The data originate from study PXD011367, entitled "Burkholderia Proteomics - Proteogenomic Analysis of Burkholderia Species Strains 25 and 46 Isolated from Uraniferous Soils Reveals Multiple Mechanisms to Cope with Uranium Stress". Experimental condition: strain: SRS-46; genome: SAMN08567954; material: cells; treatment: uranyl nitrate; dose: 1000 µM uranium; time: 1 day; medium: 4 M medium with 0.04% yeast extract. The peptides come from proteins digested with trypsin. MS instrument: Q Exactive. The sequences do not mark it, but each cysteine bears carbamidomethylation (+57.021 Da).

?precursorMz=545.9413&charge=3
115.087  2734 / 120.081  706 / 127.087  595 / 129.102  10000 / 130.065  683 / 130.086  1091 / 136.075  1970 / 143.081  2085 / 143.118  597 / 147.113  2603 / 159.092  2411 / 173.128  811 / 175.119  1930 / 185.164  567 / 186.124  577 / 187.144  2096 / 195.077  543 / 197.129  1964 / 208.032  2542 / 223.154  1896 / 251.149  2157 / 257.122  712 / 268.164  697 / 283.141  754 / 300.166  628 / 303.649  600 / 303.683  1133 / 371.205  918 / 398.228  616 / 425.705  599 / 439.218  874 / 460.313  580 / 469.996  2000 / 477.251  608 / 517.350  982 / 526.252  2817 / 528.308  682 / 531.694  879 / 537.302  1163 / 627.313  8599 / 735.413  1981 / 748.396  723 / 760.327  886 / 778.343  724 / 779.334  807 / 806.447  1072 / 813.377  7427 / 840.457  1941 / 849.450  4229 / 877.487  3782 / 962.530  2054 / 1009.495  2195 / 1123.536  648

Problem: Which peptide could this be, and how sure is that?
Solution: AANAGKNPVWTSYEK
Reliability: firm, 99%

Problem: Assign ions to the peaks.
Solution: 147.113 y(1) | 439.218 y(3) | 526.252 y(4) | 813.377 y(6) | 1009.495 y(8) | 1123.536 y(9) | 143.081 b(2) | 257.122 b(3) | 627.313 b(7) | 129.102 y(1)-H2O | 130.086 y(1)-NH3 | 115.087 a(2) | 300.166 internal GKN | 371.205 internal NAGK | 136.075 imm Y | 159.092 imm W

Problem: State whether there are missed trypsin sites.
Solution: Count: 1. Location: after K6.

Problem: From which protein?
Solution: Serine/threonine protein kinase (VL15_05485, A0A0J5XAZ1, Burkholderia cepacia), residues 561 to 575; the same sequence is also encoded elsewhere (other genes: 6).

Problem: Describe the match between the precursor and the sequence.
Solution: Since the calculated m/z is 545.9424, the error works out to -2.0 ppm.